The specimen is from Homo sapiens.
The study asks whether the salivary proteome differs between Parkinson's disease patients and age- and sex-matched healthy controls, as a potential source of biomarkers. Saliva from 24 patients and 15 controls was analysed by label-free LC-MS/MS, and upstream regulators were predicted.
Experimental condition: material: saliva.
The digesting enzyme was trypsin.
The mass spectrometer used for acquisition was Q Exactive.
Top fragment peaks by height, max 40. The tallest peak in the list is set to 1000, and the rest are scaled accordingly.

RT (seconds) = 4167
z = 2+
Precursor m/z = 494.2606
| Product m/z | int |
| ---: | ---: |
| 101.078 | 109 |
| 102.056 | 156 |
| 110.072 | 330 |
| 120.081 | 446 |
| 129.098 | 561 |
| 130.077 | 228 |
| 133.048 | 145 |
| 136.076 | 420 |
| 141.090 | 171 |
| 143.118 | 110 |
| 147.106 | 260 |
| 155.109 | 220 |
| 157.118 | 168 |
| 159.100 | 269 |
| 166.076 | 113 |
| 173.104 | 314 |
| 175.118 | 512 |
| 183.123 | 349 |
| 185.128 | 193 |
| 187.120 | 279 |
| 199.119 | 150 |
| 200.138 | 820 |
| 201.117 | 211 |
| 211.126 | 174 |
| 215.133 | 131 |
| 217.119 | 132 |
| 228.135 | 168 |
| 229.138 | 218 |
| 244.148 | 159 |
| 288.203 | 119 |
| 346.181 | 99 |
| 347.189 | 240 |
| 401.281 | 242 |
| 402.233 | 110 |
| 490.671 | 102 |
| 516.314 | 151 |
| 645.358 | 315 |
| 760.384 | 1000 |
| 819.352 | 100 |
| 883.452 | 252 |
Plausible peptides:
1. NLDEDLIR	98%
Modified residues: none
Share of listed intensity explained: 32%
Bonds covered: 5 of 7
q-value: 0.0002
Specificity: one end was not made by the enzyme
Interpreted peaks: 760.384 [y6]; 200.138 [a2]; 175.118 [y1]; 645.358 [y5]; 228.135 [b2]; 102.056 [immonium E]; 516.314 [y4]; 288.203 [y2]